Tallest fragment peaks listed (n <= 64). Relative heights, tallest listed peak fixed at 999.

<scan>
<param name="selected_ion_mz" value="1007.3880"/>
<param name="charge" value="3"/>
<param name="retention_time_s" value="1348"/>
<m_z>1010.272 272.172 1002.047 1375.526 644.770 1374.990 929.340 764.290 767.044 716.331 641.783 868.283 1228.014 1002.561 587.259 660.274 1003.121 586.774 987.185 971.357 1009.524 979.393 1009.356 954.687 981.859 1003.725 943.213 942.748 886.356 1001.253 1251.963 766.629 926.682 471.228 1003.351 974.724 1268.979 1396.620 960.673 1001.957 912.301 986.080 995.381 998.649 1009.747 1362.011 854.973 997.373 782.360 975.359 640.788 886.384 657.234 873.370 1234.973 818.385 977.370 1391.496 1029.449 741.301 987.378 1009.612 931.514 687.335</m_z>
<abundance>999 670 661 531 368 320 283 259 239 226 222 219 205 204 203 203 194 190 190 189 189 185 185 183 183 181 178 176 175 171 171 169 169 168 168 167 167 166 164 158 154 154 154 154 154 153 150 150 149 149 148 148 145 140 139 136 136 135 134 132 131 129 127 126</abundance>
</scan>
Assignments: -
Putative peptide: unknown

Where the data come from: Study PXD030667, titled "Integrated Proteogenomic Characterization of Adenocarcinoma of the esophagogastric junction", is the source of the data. Source species: Homo sapiens. Peptides were produced with trypsin as the protease. The data come from autoflex.